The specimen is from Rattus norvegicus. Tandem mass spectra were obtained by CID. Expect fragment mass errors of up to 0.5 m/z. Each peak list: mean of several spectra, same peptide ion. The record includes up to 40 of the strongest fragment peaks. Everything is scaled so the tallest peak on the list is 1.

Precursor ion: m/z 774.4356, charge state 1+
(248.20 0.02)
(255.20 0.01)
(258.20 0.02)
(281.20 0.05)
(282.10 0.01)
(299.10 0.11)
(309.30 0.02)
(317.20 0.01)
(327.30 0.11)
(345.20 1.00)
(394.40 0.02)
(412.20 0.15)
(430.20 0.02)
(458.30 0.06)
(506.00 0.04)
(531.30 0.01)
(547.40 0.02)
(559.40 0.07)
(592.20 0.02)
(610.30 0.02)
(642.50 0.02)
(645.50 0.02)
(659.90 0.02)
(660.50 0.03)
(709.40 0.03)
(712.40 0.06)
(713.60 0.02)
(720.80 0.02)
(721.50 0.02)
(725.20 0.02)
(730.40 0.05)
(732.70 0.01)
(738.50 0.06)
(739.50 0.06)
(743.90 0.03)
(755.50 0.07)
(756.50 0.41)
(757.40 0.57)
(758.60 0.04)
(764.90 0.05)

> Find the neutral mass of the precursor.
Take the m/z, subtract 1.00728, multiply what remains by 1, and you get 773.428 Da.

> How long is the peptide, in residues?
Length: 7 residues.

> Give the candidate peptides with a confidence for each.
NTTIPTK, confident, 99%

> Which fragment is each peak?
* 299.10 = b_3-H2O
* 327.30 = y_3-H2O
* 345.20 = y_3
* 412.20 = b_4-H2O
* 756.50 = precursor-H2O
* 757.40 = precursor-NH3

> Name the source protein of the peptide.
Stress-70 protein, mitochondrial (Hspa9, P48721), residues 461 to 467; it is shared, with other genes numbering 2.

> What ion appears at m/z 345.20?
The peak at m/z 345.20 comes from y_3, that is, the last 3 residues (PTK), charge 1+.

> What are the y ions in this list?
y3.